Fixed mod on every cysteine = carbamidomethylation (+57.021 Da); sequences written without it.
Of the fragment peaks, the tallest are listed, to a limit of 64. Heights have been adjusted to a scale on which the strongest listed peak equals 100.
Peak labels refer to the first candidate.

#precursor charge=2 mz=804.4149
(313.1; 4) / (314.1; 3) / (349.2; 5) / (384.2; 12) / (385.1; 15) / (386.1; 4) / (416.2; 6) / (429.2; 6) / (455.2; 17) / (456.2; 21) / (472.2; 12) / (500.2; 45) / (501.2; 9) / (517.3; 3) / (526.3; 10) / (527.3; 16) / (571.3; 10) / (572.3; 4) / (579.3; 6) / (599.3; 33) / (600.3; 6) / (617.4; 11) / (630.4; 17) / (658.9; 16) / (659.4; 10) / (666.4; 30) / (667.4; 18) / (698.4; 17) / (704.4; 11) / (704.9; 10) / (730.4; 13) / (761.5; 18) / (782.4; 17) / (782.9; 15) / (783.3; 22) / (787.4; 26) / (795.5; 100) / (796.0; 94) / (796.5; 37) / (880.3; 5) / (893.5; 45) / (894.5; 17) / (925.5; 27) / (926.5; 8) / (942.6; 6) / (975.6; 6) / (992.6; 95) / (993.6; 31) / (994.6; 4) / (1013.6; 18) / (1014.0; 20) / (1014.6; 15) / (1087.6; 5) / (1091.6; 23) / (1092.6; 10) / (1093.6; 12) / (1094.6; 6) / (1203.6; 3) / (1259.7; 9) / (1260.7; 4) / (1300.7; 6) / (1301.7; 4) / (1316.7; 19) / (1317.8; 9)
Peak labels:
- y5, 579.3
- y6 +S, 666.4
- y8 +NI, 893.5
- y9 +V, 992.6
- y10 +V, 1091.6
- y12 +PA, 1259.7
- y12^2, 630.4
- y13 +G, 1316.7
- y13^2, 658.9
- b3 +QYG, 349.2
- b5 +PA, 517.3
- b9, 942.6
- y7-18, 761.5
- y9-17, 975.6
- b4-17, 429.2
- b5-17, 500.2
- b6-17, 599.3
- b7-17, 698.4
- b9-17, 925.5
- a12, 1203.6
- p-18^2, 795.5
- b5-17 13C, 501.2
- b6-17 13C, 600.3
- y8 13C, 894.5
- b9-17 13C, 926.5
- y9 13C, 993.6
- y10 13C, 1092.6
- y12 13C, 1260.7
- y13 13C, 1317.8
Best candidate: QYGPAVVNISTTETK
Probability: 99%
Alternative assignments: none found
Mods: none | Matched intensity: 55% | Backbone bonds with an ion: 7 of 14 | Organism: Acidithiobacillus caldus | Order taken from the database: Q1-Y2, P4-A5, N8-I9, T11-K15

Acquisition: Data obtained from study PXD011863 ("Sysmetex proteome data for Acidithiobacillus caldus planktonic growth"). Derived from Acidithiobacillus caldus. Sample details: material: planktonic cells. The protease used was trypsin. Instrument for these spectra: LTQ Orbitrap Elite. MS2 resolution: low (0.5 m/z tolerance).